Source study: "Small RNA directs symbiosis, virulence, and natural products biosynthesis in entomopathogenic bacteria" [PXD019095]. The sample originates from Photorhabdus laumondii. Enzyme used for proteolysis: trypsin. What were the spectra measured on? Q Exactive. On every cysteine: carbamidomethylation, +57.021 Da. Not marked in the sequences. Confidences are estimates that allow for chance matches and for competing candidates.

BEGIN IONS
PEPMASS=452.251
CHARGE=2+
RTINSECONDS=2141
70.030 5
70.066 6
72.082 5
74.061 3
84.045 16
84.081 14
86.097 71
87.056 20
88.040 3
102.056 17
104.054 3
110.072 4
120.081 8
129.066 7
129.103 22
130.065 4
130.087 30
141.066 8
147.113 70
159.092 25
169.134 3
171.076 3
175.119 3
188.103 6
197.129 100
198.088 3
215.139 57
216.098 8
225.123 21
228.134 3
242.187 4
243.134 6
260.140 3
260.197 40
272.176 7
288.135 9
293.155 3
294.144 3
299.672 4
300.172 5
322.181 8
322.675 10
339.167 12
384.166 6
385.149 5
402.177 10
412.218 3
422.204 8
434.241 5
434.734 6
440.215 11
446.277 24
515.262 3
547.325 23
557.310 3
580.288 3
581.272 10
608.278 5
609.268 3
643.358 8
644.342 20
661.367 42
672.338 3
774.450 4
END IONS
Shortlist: {"ELNTWLK": 0.99}
Theoretical neutral mass: 902.4862 Da; From protein: Photorhabdus luminescens subsp. laumondii TTO1 complete genome segment 2/17 (plu0371, Q7N9G5); Residues: 422-428; Taxon: Photorhabdus laumondii; Order not fixed by the main ion series: none
Peak annotations: imm. T (74.061); imm. E-H2O (84.045); imm. K-NH3 (84.081); imm. L/I (86.097); imm. N (87.056); a1 (102.056); y1-H2O (129.103); y1-NH3 (130.087); y1 (147.113); imm. W (159.092); int. NT-CO (188.103); int. NT-H2O (198.088); a2 (215.139); int. NT (216.098); b2-H2O (225.123); int. LN (228.134); y2-H2O (242.187); b2 (243.134); int. TW-CO (260.140); y2 (260.197); int. WL-CO (272.176); int. TW (288.135); int. WL (300.172); y5-H2O++ (322.181); y5-NH3++ (322.675); b3-H2O (339.167); int. NTW-H2O (384.166); int. NTW (402.177); b4-H2O (440.215); y3 (446.277); int. LNTW (515.262); y4 (547.325); y5-H2O (643.358); y5-NH3 (644.342); y5 (661.367); y6 (774.450)